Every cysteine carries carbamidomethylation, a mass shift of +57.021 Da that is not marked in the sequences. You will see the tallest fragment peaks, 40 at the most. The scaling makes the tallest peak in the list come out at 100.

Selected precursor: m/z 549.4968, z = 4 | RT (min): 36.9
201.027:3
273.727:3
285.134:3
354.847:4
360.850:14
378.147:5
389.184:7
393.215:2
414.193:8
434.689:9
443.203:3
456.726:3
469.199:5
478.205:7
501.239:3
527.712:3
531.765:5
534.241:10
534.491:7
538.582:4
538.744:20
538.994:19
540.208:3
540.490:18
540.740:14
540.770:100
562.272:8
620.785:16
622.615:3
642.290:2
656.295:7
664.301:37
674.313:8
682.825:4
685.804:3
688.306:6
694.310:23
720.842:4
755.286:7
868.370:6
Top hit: (carb)-ANTHQCLSCPAASRPGCHK
Reliability: favoured, 70%
Lower-ranked matches: n/a
Precursor neutral mass: 2193.958 Da
Fragment matches:
201.027:3 [?]
273.727:3 [?]
285.134:3 [?]
354.847:4 [?]
360.850:14 [y10^3]
378.147:5 [b6^2]
389.184:7 [?]
393.215:2 [?]
414.193:8 [y11^3]
434.689:9 [b7^2]
443.203:3 [y12^3]
456.726:3 [y8^2]
469.199:5 [b8-18^2]
478.205:7 [b8^2]
501.239:3 [?]
527.712:3 [?]
531.765:5 [y10-18^2]
534.241:10 [y14^3]
534.491:7 [?]
538.582:4 [?]
538.744:20 [?]
538.994:19 [?]
540.208:3 [?]
540.490:18 [?]
540.740:14 [?]
540.770:100 [y10^2]
562.272:8 [?]
620.785:16 [y11^2]
622.615:3 [y16^3]
642.290:2 [?]
656.295:7 [y17^3]
664.301:37 [y12^2]
674.313:8 [?]
682.825:4 [?]
685.804:3 [?]
688.306:6 [?]
694.310:23 [y18^3]
720.842:4 [y13^2]
755.286:7 [b6]
868.370:6 [b7]

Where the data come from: Protein digestion was performed with trypsin. Peptides were fragmented with CID and the spectra were recorded on LTQ Orbitrap.